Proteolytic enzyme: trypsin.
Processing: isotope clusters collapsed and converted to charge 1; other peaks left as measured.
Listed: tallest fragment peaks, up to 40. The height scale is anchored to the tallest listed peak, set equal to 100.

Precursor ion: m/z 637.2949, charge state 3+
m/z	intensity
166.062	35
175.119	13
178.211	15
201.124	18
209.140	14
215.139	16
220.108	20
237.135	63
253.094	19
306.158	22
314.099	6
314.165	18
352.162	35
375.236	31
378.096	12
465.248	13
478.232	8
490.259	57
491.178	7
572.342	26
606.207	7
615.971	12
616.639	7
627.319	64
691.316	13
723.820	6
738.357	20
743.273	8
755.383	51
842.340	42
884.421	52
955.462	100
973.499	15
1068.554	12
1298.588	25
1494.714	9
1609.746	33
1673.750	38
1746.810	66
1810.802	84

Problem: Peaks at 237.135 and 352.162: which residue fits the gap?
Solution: The separation is 115.027, consistent with aspartate (D) at residue mass 115.027.

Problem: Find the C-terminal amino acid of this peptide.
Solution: The residue is arginine (R).

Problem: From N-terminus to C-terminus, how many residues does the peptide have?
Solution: 16 residues.

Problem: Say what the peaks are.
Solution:
ion	m/z
y1	175.119
internal IS	201.124
a2	209.140
b2	237.135
internal HD	253.094
y5(2+)	314.165
b3	352.162
y3	375.236
internal M(ox)DD	378.096
b4	465.248
y8(2+)	478.232
y4	490.259
y5	627.319
y6-NH3	738.357
y6	755.383
b7	842.340
y7	884.421
y8	955.462
y9	1068.554
y11	1298.588
y13-CH4SO	1494.714
y14-CH4SO	1609.746
y14	1673.750
y15-CH4SO	1746.810
y15	1810.802

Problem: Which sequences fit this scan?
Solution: VHDIM(ox)DDIAEQHDISR (near certain, 99%)

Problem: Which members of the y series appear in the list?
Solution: y1, y3, y4, y5, y6, y7, y8, y9, y11, y14 and y15.

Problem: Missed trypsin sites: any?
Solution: None present.

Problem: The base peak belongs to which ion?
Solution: The annotation at m/z 955.462 is y8, which stands for the last 8 residues (AEQHDISR), charge 1+.

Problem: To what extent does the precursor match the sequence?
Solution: Since the calculated m/z is 637.2951, the error works out to -0.4 ppm.